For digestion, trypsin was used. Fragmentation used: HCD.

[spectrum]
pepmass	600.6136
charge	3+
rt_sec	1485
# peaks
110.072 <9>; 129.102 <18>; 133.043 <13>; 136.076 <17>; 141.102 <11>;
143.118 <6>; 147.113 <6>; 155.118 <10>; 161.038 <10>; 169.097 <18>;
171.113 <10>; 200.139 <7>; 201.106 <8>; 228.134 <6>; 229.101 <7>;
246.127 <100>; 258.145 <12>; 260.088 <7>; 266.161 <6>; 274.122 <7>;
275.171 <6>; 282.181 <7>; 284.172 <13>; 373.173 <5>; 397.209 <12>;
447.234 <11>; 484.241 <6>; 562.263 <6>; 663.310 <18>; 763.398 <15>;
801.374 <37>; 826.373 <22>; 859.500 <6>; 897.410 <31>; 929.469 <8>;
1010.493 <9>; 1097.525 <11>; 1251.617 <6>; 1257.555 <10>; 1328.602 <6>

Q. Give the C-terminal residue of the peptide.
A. Lysine (K).

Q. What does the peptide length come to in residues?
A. The peptide has 16 residues.

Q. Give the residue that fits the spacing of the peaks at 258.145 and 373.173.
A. The difference is 115.028, which corresponds to aspartate (D), residue mass 115.027.

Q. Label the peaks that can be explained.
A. immonium H = 110.072; y1-18 = 129.102; immonium C(cam) = 133.043; immonium Y = 136.076; a2 = 143.118; y1 = 147.113; b2 = 171.113; b3 = 258.145; internal GSD = 260.088; y2-18 = 266.161; y2 = 284.172; b4 = 373.173; y3 = 447.234; y4 = 562.263; y5 = 663.310; y6 = 826.373; y7 = 897.410; y8 = 1010.493; y9 = 1097.525; y10 = 1257.555; y11 = 1328.602

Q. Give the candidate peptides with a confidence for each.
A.
1. LGSDVAC(+57.02)SLAYTDYHK	0.99

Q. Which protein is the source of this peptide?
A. 2-hydroxyacyl-CoA lyase 2 (Ilvbl, Q8BU33), residues 562 to 577.